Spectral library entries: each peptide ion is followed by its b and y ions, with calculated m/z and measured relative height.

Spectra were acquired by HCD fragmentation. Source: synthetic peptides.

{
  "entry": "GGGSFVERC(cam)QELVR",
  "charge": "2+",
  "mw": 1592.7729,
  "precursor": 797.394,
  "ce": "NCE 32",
  "mzs": [115.050, 175.119, 259.104, 274.187, 387.271, 406.172, 480.756, 505.241, 516.314, 545.277, 604.262, 634.283, 644.373, 660.804, 668.346, 710.338, 711.862, 740.372, 790.384, 804.403, 950.415, 1078.474, 1207.516, 1320.600, 1419.669],
  "intensities": [0.015, 1.000, 0.114, 0.120, 0.506, 0.134, 0.816, 0.035, 0.051, 0.035, 0.288, 0.034, 0.102, 0.091, 0.034, 0.033, 0.035, 0.047, 0.166, 0.374, 0.118, 0.128, 0.582, 0.242, 0.409],
  "assignment": ["b2", "y1", "b4", "y2", "y3", "b5", "y7 2+", "b6", "y4", "y8 2+", "b11 2+", "b7", "y5", "b12 2+", "y10 2+", "b13 2+", "y11 2+", "y12 2+", "b8", "y6", "b9", "b10", "b11", "b12", "b13"]
}

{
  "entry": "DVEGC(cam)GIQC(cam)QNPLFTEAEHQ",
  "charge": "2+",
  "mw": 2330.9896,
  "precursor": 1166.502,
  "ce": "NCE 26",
  "mzs": [147.076, 215.103, 284.135, 344.145, 401.167, 413.178, 484.215, 561.197, 613.258, 618.219, 714.305, 731.303, 801.354, 857.896, 859.361, 861.374, 886.407, 966.422, 974.458, 994.933, 1019.392, 1059.454, 1071.510, 1147.451, 1185.553, 1261.494, 1313.612, 1471.630, 1473.643, 1601.701],
  "intensities": [0.046, 0.077, 0.214, 0.067, 0.068, 0.102, 0.269, 0.087, 0.232, 0.178, 0.757, 0.302, 0.060, 0.017, 0.159, 0.516, 0.030, 0.078, 0.086, 0.260, 0.093, 0.120, 1.000, 0.075, 0.329, 0.123, 0.108, 0.019, 0.154, 0.045],
  "assignment": ["y1", "b2", "y2", "b3", "b4", "y3", "y4", "b5", "y5", "b6", "y6", "b7", "y13 2+", "y14 2+", "b8", "y7", "y15 2+", "y16 2+", "y8", "y17 2+", "b9", "y18 2+", "y9", "b10", "y10", "b11", "y11", "b13", "y12", "y13"]
}

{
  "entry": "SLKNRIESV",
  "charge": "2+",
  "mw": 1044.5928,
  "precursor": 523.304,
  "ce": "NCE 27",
  "mzs": [118.086, 201.123, 205.118, 300.185, 329.218, 334.161, 356.727, 421.248, 423.246, 443.261, 447.245, 464.764, 479.788, 599.362, 603.346, 712.446, 717.389, 841.489, 845.484, 928.521, 958.568],
  "intensities": [0.066, 0.210, 0.239, 0.023, 0.022, 0.038, 0.036, 0.590, 1.000, 0.028, 0.021, 0.380, 0.155, 0.074, 0.073, 0.119, 0.545, 0.217, 0.574, 0.029, 0.007],
  "assignment": ["y1", "b2", "y2", "b5 2+", "b3", "y3", "b6 2+", "b7 2+", "y7 2+", "b4", "y4", "b8 2+", "y8 2+", "b5", "y5", "b6", "y6", "b7", "y7", "b8", "y8"]
}

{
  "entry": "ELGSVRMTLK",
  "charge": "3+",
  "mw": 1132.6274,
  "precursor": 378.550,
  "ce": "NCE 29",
  "mzs": [147.113, 260.197, 324.697, 374.231, 417.747, 446.258, 502.800, 648.386],
  "intensities": [0.473, 0.069, 0.053, 0.136, 0.122, 1.000, 0.073, 0.021],
  "assignment": ["y1", "y2", "y5 2+", "y6 2+", "y7 2+", "y8 2+", "y9 2+", "y5"]
}